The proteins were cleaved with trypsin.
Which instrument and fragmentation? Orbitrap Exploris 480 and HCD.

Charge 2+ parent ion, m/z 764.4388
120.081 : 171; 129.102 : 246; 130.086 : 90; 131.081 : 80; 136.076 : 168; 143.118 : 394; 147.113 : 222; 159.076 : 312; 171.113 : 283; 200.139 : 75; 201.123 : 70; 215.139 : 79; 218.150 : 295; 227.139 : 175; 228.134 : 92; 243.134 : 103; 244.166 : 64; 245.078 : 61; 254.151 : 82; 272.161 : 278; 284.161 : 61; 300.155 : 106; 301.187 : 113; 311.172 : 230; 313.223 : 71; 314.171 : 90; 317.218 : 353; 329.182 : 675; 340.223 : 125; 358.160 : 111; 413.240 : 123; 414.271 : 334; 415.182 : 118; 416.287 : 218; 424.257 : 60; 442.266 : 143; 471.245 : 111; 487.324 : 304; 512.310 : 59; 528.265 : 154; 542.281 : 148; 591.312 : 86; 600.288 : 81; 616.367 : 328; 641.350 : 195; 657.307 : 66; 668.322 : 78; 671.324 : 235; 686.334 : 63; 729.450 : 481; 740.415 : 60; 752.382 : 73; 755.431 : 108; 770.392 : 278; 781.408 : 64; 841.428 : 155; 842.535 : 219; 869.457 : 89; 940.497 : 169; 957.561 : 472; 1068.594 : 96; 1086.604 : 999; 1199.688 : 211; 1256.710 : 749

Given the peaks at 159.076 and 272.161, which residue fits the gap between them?
The spacing of 113.085 matches leucine or isoleucine (L/I), whose residue mass is 113.084.

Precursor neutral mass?
By the relation M = (m/z − 1.00728) × 2, M is 1526.863 Da.

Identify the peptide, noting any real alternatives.
TGIGIEDILEAVVAK - firm

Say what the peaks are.
m/z 129.102: y1-H2O
m/z 130.086: y1-NH3
m/z 131.081: a2
m/z 143.118: int GI-CO
m/z 147.113: y1
m/z 159.076: b2
m/z 171.113: int GI
m/z 200.139: y2-H2O
m/z 201.123: y2-NH3
m/z 215.139: int IE-CO
m/z 218.150: y2
m/z 228.134: int GIG
m/z 243.134: int IE
m/z 244.166: a3
m/z 245.078: int ED
m/z 254.151: b3-H2O
m/z 272.161: b3
m/z 300.155: int GIE
m/z 301.187: a4
m/z 311.172: b4-H2O
m/z 314.171: int LEA
m/z 317.218: y3
m/z 329.182: b4
m/z 358.160: int IED
m/z 413.240: int IGIE
m/z 414.271: a5
m/z 415.182: int GIED
m/z 416.287: y4
m/z 424.257: b5-H2O
m/z 442.266: b5
m/z 471.245: int IEDI
m/z 487.324: y5
m/z 616.367: y6
m/z 668.322: b7-H2O
m/z 686.334: b7
m/z 729.450: y7
m/z 755.431: prec-H2O 2+
m/z 781.408: b8-H2O
m/z 842.535: y8
m/z 957.561: y9
m/z 1068.594: y10-H2O
m/z 1086.604: y10
m/z 1199.688: y11
m/z 1256.710: y12